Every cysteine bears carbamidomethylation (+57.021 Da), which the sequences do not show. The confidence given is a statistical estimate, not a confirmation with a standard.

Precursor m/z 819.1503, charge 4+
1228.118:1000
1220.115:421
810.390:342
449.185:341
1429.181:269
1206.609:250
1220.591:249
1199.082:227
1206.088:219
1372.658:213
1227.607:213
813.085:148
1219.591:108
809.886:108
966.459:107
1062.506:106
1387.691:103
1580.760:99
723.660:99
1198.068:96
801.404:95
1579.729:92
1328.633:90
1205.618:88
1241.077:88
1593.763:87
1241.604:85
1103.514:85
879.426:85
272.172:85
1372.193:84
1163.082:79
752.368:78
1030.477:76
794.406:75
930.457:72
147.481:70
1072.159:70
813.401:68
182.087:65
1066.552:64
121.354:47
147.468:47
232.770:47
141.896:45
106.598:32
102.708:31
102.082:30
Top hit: ISDVAGPHGDHSCSLQHLEQIIGSVSNYPR - highly likely
Elemental formula: C139H217N43O47S
Theoretical neutral mass: 3272.5633 Da
Backbone bonds with an ion: 8 of 29
Observed mass: 3272.572 Da
Order not shown by the fragments: S2-H8, S12-Q20, G23-Y28, P29-R30
Labelled peaks: 272.17 is y2, 879.43 is y8, 1163.08 is y20^2, 1220.59 is y21^2, 1580.76 is y29^2, 1241.08 is z22^2, 723.66 is b20^3, 1198.07 is b22^2, 794.41 is c8, 966.46 is c10, 1103.51 is c11, 1206.61 is c22^2

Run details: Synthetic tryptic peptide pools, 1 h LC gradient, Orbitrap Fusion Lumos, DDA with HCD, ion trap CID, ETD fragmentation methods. Sample conditions: run type: standard; material: synthetic tryptic peptide pool. Method used for fragmentation: EThcD. These are synthetic peptides, not a digest.